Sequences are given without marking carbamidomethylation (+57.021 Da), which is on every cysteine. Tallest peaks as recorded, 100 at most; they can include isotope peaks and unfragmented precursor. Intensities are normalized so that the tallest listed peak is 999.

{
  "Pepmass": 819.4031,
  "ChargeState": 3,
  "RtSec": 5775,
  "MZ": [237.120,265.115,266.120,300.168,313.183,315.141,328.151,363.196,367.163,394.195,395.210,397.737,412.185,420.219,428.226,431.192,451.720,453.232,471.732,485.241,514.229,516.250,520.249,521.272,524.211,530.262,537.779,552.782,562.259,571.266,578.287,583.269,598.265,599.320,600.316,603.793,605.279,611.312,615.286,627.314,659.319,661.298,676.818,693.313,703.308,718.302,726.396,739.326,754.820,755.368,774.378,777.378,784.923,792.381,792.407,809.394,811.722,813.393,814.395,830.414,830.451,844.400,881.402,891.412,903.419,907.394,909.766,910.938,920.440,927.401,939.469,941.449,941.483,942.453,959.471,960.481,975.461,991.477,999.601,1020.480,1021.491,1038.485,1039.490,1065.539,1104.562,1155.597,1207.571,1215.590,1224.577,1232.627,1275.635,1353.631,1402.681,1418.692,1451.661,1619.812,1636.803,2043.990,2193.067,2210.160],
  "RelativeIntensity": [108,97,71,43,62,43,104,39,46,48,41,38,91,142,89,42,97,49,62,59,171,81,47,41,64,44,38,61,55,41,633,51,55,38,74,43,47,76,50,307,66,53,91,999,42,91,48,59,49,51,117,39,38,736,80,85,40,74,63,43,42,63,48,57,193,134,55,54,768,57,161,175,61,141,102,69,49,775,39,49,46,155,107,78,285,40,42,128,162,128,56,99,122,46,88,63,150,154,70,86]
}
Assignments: [(363.196, "y3 +STR"), (420.219, "y4 +G"), (521.272, "y5 +T"), (578.287, "y6 +G"), (693.313, "y7 +D"), (792.381, "y8 +V"), (920.440, "y9 +Q"), (991.477, "y10 +A"), (1104.562, "y11 +L"), (552.782, "y11²⁺"), (1232.627, "y12 +Q"), (1418.692, "y13 +W"), (265.115, "b2 +TY"), (412.185, "b3 +F"), (739.326, "b6 +PET"), (1038.485, "b8 +WI"), (1224.577, "b9 +W"), (774.378, "y8-H2O"), (903.419, "y9-NH3"), (451.720, "y9-H2O²⁺"), (1215.590, "y12-NH3"), (907.394, "b7-H2O"), (1020.480, "b8-H2O"), (237.120, "a2"), (813.393, "p-H2O³⁺"), (300.168, "internal WI"), (313.183, "internal QLA"), (315.141, "internal WQ"), (328.151, "internal PET"), (428.226, "internal IWQ"), (514.229, "internal PETW"), (530.262, "internal ETWI"), (627.314, "internal PETWI"), (1021.491, "b8-H2O 13C"), (1039.490, "b8 13C")]
Best hit: TYFPETWIWQLAQVDGTGSTR (confidence 0.99)
Calculated monoisotopic mass: 2455.1808 Da; Cleavages seen: 14 of 20; Measured neutral mass: 2455.187 Da; Order not fixed by the main ion series: T1-Y2, P4-T6, W7-I8, S19-R21

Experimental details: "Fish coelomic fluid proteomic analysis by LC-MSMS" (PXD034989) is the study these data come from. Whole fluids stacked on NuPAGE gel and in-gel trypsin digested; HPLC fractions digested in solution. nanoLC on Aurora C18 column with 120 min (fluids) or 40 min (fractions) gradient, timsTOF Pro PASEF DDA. The proteins underwent trypsin digestion. Run on timsTOF Pro.